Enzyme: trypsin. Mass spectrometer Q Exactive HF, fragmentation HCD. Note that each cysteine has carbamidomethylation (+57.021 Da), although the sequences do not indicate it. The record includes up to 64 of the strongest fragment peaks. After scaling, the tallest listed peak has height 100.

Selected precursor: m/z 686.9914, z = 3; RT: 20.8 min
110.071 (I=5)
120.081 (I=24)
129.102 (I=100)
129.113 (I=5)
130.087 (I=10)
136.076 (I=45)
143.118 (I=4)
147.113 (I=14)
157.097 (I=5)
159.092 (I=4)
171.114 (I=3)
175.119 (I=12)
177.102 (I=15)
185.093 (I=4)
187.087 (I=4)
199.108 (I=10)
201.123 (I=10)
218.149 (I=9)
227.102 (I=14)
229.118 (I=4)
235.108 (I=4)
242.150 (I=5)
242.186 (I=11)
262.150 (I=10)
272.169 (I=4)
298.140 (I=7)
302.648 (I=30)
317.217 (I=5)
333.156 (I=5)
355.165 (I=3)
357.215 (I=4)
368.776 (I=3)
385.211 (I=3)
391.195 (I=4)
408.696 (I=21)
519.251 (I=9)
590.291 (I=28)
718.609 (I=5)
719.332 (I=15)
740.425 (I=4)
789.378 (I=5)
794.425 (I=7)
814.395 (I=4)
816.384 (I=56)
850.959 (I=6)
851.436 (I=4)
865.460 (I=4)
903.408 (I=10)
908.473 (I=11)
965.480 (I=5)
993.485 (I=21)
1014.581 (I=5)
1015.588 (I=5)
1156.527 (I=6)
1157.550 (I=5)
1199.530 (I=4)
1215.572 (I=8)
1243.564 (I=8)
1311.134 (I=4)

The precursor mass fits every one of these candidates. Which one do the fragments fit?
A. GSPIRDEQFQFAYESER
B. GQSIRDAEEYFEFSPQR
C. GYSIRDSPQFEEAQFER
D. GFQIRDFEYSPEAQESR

Answer: D
A count of matched b and y ions gives 2 for A, 1 for B, 1 for C and 13 for D.

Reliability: 99%
Explained peaks: 175.12 (y1), 262.15 (y2), 391.20 (y3), 519.25 (y4), 590.29 (y5), 719.33 (y6), 816.38 (y7), 408.70 (y7++), 903.41 (y8), 333.16 (b3), 993.49 (b8), 1156.53 (b9), 1243.56 (b10), 187.09 (b2-H2O), 177.10 (a2), 965.48 (a8), 1215.57 (a10), 157.10 (internal-SP-CO), 185.09 (internal-SP), 199.11 (internal-PE-CO), 227.10 (internal-PE), 242.15 (internal-QI), 298.14 (internal-PEA), 120.08 (immonium F), 129.11 (immonium R), 136.08 (immonium Y)